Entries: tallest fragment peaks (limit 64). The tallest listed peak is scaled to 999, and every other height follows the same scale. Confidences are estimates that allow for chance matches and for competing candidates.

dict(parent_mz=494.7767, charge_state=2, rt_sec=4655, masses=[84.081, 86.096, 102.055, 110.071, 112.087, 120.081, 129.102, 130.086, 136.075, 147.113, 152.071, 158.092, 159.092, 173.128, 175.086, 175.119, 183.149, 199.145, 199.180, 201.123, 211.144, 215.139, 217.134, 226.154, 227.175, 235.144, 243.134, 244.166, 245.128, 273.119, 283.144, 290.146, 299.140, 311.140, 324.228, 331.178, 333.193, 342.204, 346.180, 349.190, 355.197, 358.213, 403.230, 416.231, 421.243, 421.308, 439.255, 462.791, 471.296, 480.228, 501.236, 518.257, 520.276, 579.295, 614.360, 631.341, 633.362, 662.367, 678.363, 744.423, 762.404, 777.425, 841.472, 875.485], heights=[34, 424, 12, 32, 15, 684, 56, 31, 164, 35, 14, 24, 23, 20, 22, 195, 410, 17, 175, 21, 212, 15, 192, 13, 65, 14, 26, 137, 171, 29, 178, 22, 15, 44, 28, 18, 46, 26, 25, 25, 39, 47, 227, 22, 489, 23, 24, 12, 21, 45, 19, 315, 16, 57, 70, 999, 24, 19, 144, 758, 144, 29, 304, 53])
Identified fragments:
ion	m/z
y1	175.119
y2	290.146
y3	403.230
y4	518.257
y5	631.341
y6	744.423
y7	841.472
y7 2+	421.243
b2	245.128
b3	358.213
b4	471.296
y1-NH3	158.092
y2-NH3	273.119
a2	217.134
PI-CO internal	183.149
II-CO internal	199.180
PI internal	211.144
II internal	227.175
PII internal	324.228
IID internal	342.204
PIID internal	439.255
immonium L/I	86.096
immonium R-NH3	112.087
immonium F	120.081
Peptide: FPIIDLDR (0.99)
PTMs: none
Calculated monoisotopic mass: 987.5389 Da
Mass error: -0.1 ppm
Matched intensity: 77%
From protein: protein disulfide-isomerase (TGME49_238040, S8GGD3)
Protein positions: 223-230
Precursor neutral mass: 987.539 Da

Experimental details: Sampled organism(s): Toxoplasma gondii ME49. Recorded for this sample: strain: ME49; extract: in-gel tryptic digest. Proteolysis: trypsin. Data acquired on Orbitrap Eclipse.